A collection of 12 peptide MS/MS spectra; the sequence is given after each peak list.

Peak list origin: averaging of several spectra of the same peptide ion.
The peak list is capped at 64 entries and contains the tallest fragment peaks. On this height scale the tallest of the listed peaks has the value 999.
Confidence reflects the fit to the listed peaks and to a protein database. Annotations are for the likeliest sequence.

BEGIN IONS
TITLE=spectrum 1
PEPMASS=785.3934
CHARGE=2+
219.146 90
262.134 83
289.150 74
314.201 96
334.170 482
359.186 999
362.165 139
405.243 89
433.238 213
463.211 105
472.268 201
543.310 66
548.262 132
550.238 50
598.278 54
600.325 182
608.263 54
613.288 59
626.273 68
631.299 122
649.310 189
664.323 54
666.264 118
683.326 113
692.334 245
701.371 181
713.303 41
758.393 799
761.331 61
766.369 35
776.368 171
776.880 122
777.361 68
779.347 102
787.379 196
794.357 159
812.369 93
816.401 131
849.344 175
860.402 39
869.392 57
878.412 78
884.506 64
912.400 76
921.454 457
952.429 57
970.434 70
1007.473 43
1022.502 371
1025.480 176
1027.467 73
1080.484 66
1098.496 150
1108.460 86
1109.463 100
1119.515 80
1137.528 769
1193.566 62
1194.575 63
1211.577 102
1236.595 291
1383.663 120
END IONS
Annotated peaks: {"y2 +DK": 262.134, "y3 +P": 359.186, "y4 +I": 472.268, "y5 +A": 543.310, "y6 +G": 600.325, "y7 +T": 701.371, "y8 +G": 758.393, "y9 +Y": 921.454, "y10 +T": 1022.502, "y11 +D": 1137.528, "y12 +V": 1236.595, "y13 +F": 1383.663, "y13 2+": 692.334, "b3 +SVF": 334.170, "b4 +V": 433.238, "b5 +D": 548.262, "b6 +T": 649.310, "b7 +Y": 812.369, "b8 +G": 869.392, "b9 +T": 970.434, "b10 +G": 1027.467, "b11 +A": 1098.496, "b12 +I": 1211.577, "y11-H2O": 1119.515, "y13-H2O 2+": 683.326, "b6-H2O": 631.299, "b7-H2O": 794.357, "b9-H2O": 952.429, "b11-H2O": 1080.484, "b12-H2O": 1193.566, "a4": 405.243, "precursor-H2O 2+": 776.368, "precursor-NH3 2+": 776.880, "internal FVD": 362.165, "internal FVDT": 463.211, "b12-H2O iso1": 1194.575}
Leading candidate: SVFVDTYGTGAIPDK, 99%
Formula: C71H108N16O24 | Monoisotopic mass: 1568.7722 Da

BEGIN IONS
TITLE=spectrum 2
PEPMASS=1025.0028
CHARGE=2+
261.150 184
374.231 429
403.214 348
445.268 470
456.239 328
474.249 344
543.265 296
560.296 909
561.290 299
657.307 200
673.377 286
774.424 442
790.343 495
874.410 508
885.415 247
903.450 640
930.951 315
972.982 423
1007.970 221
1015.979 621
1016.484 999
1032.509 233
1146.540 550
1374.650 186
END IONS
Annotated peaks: {"y2 +NK": 261.150, "y3 +L": 374.231, "y4 +A": 445.268, "y5 +D": 560.296, "y6 +I": 673.377, "y7 +T": 774.424, "y9 +EE": 1032.509, "y12 +DLN": 1374.650, "y16 2+": 874.410, "y17 2+ +I": 930.951, "b4": 403.214, "b5 +A": 474.249, "b6 +S": 561.290, "b8 +ND": 790.343, "b5-H2O": 456.239, "b6-H2O": 543.265, "b7-H2O": 657.307, "b9-H2O": 885.415, "precursor-H2O 2+": 1015.979, "precursor-NH3 2+": 1016.484}
Leading candidate: TSITASNDLNEETIDALNK, 99%
Formula: C84H141N23O36 | Monoisotopic mass: 2047.9910 Da

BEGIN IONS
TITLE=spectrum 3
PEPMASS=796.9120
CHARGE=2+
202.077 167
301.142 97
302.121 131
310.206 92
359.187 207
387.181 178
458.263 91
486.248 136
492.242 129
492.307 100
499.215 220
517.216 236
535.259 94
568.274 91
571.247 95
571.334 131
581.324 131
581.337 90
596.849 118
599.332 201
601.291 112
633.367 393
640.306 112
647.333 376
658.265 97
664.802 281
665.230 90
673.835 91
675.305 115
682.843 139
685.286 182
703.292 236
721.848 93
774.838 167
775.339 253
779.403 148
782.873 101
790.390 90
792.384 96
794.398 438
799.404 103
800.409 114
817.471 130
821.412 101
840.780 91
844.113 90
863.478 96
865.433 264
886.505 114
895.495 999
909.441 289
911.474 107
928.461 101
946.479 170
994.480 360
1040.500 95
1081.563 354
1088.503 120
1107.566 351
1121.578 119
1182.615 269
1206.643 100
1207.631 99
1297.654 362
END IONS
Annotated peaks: {"y6": 647.333, "y7 +F": 794.398, "y8 +A": 865.433, "y9 +E": 994.480, "y10 +L": 1107.566, "y11 +V": 1206.643, "b4": 387.181, "b5 +V": 486.248, "b6 +L": 599.332, "b8 +EA": 799.404, "b9 +F": 946.479, "y3-NH3": 359.187, "b6-H2O": 581.324, "b9-H2O": 928.461, "a5": 458.263, "a6": 571.334, "y11 iso1": 1207.631}
Leading candidate: SVAEVLEAFGVDQTK, 90%
Formula: C70H113N17O25 | Monoisotopic mass: 1591.8094 Da

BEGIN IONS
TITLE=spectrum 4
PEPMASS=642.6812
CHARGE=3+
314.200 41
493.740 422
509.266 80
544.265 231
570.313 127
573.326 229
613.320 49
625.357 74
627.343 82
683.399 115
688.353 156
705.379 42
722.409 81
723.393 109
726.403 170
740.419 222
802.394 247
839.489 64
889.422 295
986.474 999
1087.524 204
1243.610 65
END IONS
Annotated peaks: {"y5": 573.326, "y6 +D": 688.353, "y7 +N": 802.394, "y8 +S": 889.422, "y9 +P": 986.474, "y9 2+": 493.740, "y10 +T": 1087.524, "y10 2+": 544.265, "y12 +GV": 1243.610, "b3 +TIV": 314.200, "b6 +AAN": 570.313, "b7 +L": 683.399, "b8 +G": 740.419, "b9 +V": 839.489, "b8-H2O": 722.409, "b8-NH3": 723.393}
Leading candidate: TIVAANLGVTPSNDGEVIR, 99%
Formula: C82H140N24O29 | Monoisotopic mass: 1925.0218 Da

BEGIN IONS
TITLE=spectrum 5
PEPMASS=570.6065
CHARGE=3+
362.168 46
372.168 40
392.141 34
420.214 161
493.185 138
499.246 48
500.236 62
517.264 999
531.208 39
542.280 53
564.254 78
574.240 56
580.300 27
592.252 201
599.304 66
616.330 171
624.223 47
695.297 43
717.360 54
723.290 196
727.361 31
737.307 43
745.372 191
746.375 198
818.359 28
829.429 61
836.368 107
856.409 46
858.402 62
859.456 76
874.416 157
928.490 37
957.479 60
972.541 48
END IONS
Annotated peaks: {"y4": 420.214, "y5 +P": 517.264, "y6 +V": 616.330, "y7 +E": 745.372, "y8 +E": 874.416, "b4": 493.185, "b5 +V": 592.252, "b6 +M": 723.290, "b7 +I": 836.368, "y5-NH3": 500.236, "y6-NH3": 599.304, "y7-H2O": 727.361, "y8-H2O": 856.409, "b5-H2O": 574.240, "b7-H2O": 818.359, "a5": 564.254, "a6": 695.297, "internal FDV": 362.168, "internal IEE": 372.168, "internal EFD": 392.141}
Leading candidate: TEFDVMIEEVPSSAR, 99%
Formula: C73H116N18O27S | Monoisotopic mass: 1708.7978 Da

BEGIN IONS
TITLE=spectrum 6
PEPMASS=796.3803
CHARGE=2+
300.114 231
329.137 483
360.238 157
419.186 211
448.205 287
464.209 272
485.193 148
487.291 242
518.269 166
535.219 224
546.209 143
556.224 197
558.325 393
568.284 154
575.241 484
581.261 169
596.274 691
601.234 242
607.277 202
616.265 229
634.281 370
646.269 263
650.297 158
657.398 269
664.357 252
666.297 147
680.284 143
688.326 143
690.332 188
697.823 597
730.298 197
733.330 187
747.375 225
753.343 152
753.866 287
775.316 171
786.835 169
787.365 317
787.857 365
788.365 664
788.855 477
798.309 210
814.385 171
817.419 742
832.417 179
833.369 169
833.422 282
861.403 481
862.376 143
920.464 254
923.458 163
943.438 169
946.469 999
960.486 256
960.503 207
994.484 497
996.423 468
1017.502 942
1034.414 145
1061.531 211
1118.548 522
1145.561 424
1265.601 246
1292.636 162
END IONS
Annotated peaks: {"y5": 487.291, "y6 +A": 558.325, "y7 +V": 657.398, "y8 +C[Carbamidomethyl]": 817.419, "y9 +E": 946.469, "y10 +A": 1017.502, "y11 +Q": 1145.561, "y12 +F": 1292.636, "b3 +SPD": 300.114, "b5 +FQ": 575.241, "b6 +A": 646.269, "b7 +E": 775.316, "b9 +C[Carbamidomethyl]V": 1034.414, "precursor-H2O 2+": 787.365, "precursor-NH3 2+": 787.857, "internal QAE": 329.137, "precursor-NH3 2+ iso1": 788.365, "precursor-NH3 2+ iso2": 788.855}
Leading candidate: SPDFQAEC[Carbamidomethyl]VAGALAR, 99%
Formula: C67H106N20O23S | Monoisotopic mass: 1590.7460 Da

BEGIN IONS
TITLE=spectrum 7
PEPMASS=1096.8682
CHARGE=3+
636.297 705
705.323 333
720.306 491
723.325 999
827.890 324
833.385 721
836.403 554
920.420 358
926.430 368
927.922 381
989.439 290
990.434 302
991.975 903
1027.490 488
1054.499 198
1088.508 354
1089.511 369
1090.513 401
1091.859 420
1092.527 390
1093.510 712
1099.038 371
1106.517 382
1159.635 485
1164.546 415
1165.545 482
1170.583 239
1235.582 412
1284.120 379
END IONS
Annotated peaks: {"y5": 636.297, "y6 +S": 723.325, "y7 +L": 836.403, "y9 +EQ": 1093.510, "y10 +A": 1164.546, "y11 +A": 1235.582, "b7": 720.306, "b8 +L": 833.385, "b9 +S": 920.420, "b11 +SV": 1106.517, "y6-H2O": 705.323, "b10-H2O": 989.439, "b10-NH3": 990.434, "b11-H2O": 1088.508, "b11-NH3": 1089.511, "b11-NH3 iso1": 1090.513, "y10 iso1": 1165.545}
Leading candidate: TSSSQTQLSSVYSALNSQLAAAEQLSEC[Carbamidomethyl]LSK, 90%
Formula: C136H226N38O54S | Monoisotopic mass: 3287.5827 Da

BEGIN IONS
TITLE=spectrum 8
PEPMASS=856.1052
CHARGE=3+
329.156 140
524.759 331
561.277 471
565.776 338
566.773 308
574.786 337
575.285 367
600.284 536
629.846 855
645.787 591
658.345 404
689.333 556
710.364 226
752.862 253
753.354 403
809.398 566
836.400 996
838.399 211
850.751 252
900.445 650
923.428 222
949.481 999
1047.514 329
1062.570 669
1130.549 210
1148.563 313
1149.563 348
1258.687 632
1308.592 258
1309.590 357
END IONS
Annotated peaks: {"y5": 561.277, "y6 +Q": 689.333, "y7 +F": 836.400, "y8 +L": 949.481, "y9 +I": 1062.570, "y11 +PV": 1258.687, "y11 2+": 629.846, "b6": 658.345, "b8 +NQ": 900.445, "b9 +F": 1047.514, "b10 +T": 1148.563, "b11 +C[Carbamidomethyl]": 1308.592, "b10-H2O": 1130.549, "b10 iso1": 1149.563, "b11 iso1": 1309.590}
Leading candidate: SPINFVNQFTC[Carbamidomethyl]PVILFQGLEDK, 90%
Formula: C118H180N28O34S | Monoisotopic mass: 2565.2937 Da

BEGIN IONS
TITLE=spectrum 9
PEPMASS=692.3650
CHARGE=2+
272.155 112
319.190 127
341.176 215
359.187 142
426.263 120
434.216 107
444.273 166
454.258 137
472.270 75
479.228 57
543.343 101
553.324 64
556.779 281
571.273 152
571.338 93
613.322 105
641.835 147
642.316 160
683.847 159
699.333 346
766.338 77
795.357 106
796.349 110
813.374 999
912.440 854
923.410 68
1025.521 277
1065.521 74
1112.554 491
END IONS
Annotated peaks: {"y3 +TAK": 319.190, "y4 +D": 434.216, "y5 +H": 571.273, "y6 +A": 642.316, "y7 +G": 699.333, "y8 +N": 813.374, "y9 +V": 912.440, "y10 +L": 1025.521, "y11 +S": 1112.554, "y11 2+": 556.779, "y12 2+ +I": 613.322, "y13 2+ +G": 641.835, "b3 +TGI": 272.155, "b4 +S": 359.187, "b5 +L": 472.270, "b6 +V": 571.338, "b11": 1065.521, "y8-H2O": 795.357, "y8-NH3": 796.349, "b4-H2O": 341.176, "b5-H2O": 454.258, "b6-H2O": 553.324, "a5": 444.273, "a6": 543.343, "precursor-NH3 2+": 683.847}
Leading candidate: TGISLVNGAHDTAK, 99%
Formula: C58H98N18O21 | Monoisotopic mass: 1382.7154 Da | Species: Zea mays

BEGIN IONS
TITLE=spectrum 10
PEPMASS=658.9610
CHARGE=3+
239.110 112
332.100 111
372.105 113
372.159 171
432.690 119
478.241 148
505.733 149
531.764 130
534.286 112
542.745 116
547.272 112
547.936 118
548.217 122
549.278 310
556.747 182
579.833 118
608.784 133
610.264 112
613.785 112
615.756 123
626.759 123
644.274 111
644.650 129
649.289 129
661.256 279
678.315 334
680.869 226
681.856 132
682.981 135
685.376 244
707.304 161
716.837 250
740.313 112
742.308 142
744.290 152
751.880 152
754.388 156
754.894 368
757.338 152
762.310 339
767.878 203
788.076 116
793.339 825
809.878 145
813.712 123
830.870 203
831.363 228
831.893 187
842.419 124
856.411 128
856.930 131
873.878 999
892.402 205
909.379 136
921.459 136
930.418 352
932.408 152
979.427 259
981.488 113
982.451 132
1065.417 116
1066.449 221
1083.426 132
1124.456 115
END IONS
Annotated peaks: {"y4": 478.241, "y5 +A": 549.278, "y6 +E": 678.315, "y7 +D": 793.339, "y8 +V": 892.402, "y9 +S": 979.427, "y10 +S": 1066.449, "y13 2+ +VTF": 707.304, "b2 +TH": 239.110, "b5 +C[Carbamidomethyl]YV": 661.256, "b6 +T": 762.310, "b7 +F": 909.379, "b9 +SS": 1083.426, "b11 2+ +VD": 649.289, "b6-H2O": 744.290, "b9-H2O": 1065.417, "b13-H2O 2+": 740.313}
Leading candidate: THC[Carbamidomethyl]YVTFSSVDEAMATR, 99%
Formula: C83H127N23O29S2 | Monoisotopic mass: 1973.8611 Da

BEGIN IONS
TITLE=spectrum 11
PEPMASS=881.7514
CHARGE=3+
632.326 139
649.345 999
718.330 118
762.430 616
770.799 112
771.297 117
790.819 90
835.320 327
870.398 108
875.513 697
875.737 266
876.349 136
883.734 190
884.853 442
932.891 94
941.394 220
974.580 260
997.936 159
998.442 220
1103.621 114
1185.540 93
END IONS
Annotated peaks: {"y5": 649.345, "y6 +I": 762.430, "y7 +I": 875.513, "y8 +V": 974.580, "y9 +E": 1103.621, "y10 2+ +C[Carbamidomethyl]": 632.326, "b14 2+": 770.799, "b15 2+ +E": 835.320, "b16 2+ +V": 884.853, "b17 2+ +I": 941.394, "b18 2+ +I": 997.936, "precursor-H2O 3+": 875.737, "b14 2+ iso1": 771.297, "b18 2+ iso1": 998.442}
Leading candidate: QFTGTHNFSTGSDC[Carbamidomethyl]EVIIPLYEK, 90%
Formula: C117H175N29O39S | Monoisotopic mass: 2642.2323 Da

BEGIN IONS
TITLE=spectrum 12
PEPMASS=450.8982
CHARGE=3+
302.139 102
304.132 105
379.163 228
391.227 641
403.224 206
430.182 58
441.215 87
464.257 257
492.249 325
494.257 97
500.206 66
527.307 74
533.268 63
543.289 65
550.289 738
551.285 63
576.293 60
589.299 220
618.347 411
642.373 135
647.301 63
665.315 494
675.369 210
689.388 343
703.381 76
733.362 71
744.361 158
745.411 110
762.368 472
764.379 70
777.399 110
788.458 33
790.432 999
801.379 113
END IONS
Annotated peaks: {"y3 +LDR": 403.224, "y4 +F": 550.289, "y5 +D": 665.315, "y6 +P": 762.368, "b4": 379.163, "b5 +I": 492.249, "b6 +P": 589.299, "b8 +PD": 801.379, "y4-NH3": 533.268, "y5-H2O": 647.301, "y6-H2O": 744.361, "b3-H2O": 304.132, "a5": 464.257, "y4 iso1": 551.285}
Leading candidate: SPHGIPPDFLDR, 99%
Formula: C61H91N17O18 | Monoisotopic mass: 1349.6728 Da

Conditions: Species sampled: Zea mays. How were the ions fragmented? By CID.